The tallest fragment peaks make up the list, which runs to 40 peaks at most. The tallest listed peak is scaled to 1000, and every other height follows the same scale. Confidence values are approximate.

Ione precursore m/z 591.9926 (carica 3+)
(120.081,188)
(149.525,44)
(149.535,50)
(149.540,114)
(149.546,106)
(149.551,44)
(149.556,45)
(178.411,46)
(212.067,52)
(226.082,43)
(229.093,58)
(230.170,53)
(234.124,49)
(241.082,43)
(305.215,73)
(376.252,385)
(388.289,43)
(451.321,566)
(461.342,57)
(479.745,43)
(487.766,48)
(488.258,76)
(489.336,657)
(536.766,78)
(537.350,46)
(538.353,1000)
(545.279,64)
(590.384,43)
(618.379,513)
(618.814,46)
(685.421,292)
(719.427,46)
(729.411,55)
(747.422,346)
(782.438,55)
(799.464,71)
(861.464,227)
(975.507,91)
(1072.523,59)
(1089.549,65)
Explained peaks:
ion	m/z
imm F	120.081
internal-NN	229.093
intact tag	305.215
b1	376.252
y1	451.321
a2	461.342
b2	489.336
y2	538.353
a3	590.384
b3	618.379
y3	685.421
a4	719.427
b4-H2O	729.411
b4	747.422
y4-NH3	782.438
y4	799.464
b5	861.464
b6	975.507
b7-NH3	1072.523
b7	1089.549
Suggested sequence: [TMTpro]-AIEENNNFSK[TMTpro], 0.65; else [TMTpro]-ALEENNNFSK[TMTpro], 0.30
Observed mass: 1772.956 Da

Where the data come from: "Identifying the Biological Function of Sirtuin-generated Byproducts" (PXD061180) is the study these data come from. The sample was obtained from Homo sapiens. Experimental condition: strain: HCT116; material: cell lysate; extract: soluble fraction after 48-58 °C heat gradient; multiplexed treatments: water control, O-acetyl-ADP-ribose, ADP-ribose, nicotinamide, NAD, AMP (1 mM each). The digestion used trypsin. These are HCD spectra acquired on Orbitrap Fusion Lumos.